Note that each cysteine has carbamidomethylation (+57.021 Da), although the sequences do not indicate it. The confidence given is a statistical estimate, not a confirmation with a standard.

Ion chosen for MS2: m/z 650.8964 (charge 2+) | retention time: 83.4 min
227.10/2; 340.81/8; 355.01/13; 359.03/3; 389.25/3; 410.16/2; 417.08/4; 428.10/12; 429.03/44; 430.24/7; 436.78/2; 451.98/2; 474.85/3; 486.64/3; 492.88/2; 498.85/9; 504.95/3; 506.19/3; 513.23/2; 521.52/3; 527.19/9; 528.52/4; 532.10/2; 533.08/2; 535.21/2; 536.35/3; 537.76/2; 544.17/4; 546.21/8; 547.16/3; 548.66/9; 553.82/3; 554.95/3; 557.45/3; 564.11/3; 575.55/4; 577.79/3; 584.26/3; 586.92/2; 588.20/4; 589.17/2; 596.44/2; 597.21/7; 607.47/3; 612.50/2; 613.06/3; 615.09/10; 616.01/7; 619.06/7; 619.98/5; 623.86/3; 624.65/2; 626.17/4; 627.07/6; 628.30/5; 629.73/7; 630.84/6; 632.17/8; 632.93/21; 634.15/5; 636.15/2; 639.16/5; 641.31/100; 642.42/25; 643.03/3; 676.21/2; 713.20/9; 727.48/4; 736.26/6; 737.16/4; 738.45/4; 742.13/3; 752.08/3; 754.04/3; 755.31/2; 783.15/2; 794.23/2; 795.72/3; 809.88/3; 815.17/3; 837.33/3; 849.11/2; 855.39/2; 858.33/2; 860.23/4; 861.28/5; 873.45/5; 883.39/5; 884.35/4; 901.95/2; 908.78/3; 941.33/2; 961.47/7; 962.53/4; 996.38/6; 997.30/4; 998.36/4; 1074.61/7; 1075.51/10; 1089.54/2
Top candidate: IILTFSVVPSPK (prob. 90%)
Elemental formula: C63H105N13O16
Error: -1.5 ppm
Explained intensity: 9%
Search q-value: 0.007
Neutral mass: 1299.778 Da
Residues the ladder does not order: T4-F5, S6-V7, P9-K12
Peak assignments: 227.10 b2, 410.16 y4-18, 428.10 y4, 527.19 y5, 588.20 b5, 713.20 y7, 855.39 b8-18, 873.45 b8, 961.47 y9, 962.53 y9 isotope

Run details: Species of origin: Pieris rapae rapae. Proteins were proteolysed with trypsin. Fragmentation: CID; instrument: Orbitrap Fusion Lumos. Low-resolution MS/MS; allow 0.5 m/z on fragment masses.